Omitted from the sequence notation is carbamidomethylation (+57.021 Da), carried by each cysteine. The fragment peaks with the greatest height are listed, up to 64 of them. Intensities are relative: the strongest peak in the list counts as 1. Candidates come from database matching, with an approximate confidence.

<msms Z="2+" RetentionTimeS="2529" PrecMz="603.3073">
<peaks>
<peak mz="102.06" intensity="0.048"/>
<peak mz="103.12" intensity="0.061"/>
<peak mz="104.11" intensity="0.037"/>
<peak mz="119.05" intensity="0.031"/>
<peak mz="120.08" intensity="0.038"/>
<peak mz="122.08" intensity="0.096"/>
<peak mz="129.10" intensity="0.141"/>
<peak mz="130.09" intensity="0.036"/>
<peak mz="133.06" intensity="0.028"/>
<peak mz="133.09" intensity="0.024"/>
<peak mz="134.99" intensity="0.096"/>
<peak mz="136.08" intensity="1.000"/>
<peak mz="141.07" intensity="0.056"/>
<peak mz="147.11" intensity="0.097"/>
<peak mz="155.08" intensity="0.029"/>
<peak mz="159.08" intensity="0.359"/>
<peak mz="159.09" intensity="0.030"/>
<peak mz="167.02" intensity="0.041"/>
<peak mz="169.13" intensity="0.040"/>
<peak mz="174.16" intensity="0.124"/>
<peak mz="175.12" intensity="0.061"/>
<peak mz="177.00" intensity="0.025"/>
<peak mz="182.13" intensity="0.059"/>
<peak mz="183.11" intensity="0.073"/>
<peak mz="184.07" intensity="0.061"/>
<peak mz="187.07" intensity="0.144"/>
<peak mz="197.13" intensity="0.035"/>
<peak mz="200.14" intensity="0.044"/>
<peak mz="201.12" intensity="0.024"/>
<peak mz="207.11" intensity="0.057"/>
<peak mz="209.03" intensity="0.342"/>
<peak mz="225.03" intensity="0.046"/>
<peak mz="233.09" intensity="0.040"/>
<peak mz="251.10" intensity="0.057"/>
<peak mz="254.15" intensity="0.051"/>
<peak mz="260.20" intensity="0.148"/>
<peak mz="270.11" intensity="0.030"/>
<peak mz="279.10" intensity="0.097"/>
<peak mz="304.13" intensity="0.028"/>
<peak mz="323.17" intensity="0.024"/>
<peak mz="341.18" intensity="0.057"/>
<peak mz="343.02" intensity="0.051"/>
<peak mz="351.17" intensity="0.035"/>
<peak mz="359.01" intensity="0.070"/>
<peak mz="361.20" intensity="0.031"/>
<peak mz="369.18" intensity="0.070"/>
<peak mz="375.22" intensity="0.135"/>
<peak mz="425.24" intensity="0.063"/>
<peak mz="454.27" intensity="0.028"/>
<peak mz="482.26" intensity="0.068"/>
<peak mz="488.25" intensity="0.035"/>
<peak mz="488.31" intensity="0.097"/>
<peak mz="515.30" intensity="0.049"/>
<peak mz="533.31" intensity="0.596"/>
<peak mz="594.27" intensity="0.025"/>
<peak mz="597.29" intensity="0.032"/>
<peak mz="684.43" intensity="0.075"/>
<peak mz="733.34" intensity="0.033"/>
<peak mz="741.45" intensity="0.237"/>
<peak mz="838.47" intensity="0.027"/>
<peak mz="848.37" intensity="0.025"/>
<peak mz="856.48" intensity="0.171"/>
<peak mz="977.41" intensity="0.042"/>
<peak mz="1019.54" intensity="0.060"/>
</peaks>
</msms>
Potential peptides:
  DAYDGPVIDLK (confidence 99%)
Precursor mass error: +2.1 ppm; Intensity explained: 54%; Cleavages seen: 8 of 10; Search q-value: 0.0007
Labelled peaks: 129.10 y1-H2O+, 130.09 y1-NH3+, 136.08 immonium Y, 147.11 y1+, 155.08 int. GP, 159.08 a2+, 169.13 int. PV-CO, 187.07 b2+, 197.13 int. PV, 251.10 int. YD-CO, 254.15 int. GPV, 260.20 y2+, 270.11 int. DGP, 279.10 int. YD, 369.18 int. DGPV, 375.22 y3+, 425.24 int. PVID, 488.31 y4+, 684.43 y6+, 741.45 y7+, 838.47 y8-H2O+, 856.48 y8+, 1019.54 y9+

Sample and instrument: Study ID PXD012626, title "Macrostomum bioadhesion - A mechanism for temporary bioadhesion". This sample is of Macrostomum lignano origin. Sample conditions: strain: DV1. Cleavage enzyme: trypsin. Acquired on Q Exactive with HCD.